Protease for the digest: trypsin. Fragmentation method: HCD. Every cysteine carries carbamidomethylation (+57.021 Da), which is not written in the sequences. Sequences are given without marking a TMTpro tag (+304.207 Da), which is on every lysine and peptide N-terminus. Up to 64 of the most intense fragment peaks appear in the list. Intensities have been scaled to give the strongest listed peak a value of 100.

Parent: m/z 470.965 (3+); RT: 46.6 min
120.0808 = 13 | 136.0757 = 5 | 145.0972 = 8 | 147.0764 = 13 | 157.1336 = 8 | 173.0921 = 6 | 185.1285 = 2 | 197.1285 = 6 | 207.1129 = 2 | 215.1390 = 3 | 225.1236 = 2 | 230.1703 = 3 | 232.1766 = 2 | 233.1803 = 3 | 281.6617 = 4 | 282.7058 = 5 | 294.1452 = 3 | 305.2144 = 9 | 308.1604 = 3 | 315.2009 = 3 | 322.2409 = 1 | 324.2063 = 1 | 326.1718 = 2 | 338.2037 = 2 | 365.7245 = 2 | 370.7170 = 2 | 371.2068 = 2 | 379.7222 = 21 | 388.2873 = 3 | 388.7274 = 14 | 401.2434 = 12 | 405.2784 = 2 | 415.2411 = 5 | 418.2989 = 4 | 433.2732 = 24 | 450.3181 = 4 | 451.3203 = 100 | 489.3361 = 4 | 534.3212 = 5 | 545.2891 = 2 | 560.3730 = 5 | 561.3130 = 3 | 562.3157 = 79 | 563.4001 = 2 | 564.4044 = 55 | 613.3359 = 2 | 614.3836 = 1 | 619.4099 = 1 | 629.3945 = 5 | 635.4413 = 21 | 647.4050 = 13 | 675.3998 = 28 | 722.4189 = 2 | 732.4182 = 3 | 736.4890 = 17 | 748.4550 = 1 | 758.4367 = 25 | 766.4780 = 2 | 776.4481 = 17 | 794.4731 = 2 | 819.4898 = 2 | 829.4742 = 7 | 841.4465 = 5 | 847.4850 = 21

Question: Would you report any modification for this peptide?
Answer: No, none.

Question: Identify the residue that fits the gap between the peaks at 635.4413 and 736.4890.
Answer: Spacing 101.0477 -> threonine (T), residue mass 101.0477.

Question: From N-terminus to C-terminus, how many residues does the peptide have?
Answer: A total of 7 residues.

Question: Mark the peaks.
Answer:
| m/z | ion |
|---|---|
| 451.3203 | y1 |
| 564.4044 | y2 |
| 282.7058 | y2^2 |
| 635.4413 | y3 |
| 736.4890 | y4 |
| 433.2732 | b1 |
| 562.3157 | b2 |
| 675.3998 | b3 |
| 776.4481 | b4 |
| 847.4850 | b5 |
| 545.2891 | b2-NH3 |
| 758.4367 | b4-H2O |
| 829.4742 | b5-H2O |
| 405.2784 | a1 |
| 534.3212 | a2 |
| 647.4050 | a3 |
| 748.4550 | a4 |
| 819.4898 | a5 |
| 145.0972 | TA-CO internal |
| 157.1336 | AL-CO internal |
| 173.0921 | TA internal |
| 185.1285 | AL internal |
| 197.1285 | LT-H2O internal |
| 215.1390 | LT internal |
| 305.2144 | tag ion |

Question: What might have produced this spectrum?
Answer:
1. QELTALK [confident, 99%]

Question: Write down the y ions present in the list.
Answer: y1, y2, y3 and y4.

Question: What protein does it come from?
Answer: General vesicular transport factor p115 (Uso1, Q9Z1Z0), residues 792 to 798.

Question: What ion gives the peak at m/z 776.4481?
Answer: m/z 776.4481 is assigned as b4, that is, the first 4 residues (QELT), charge 1+.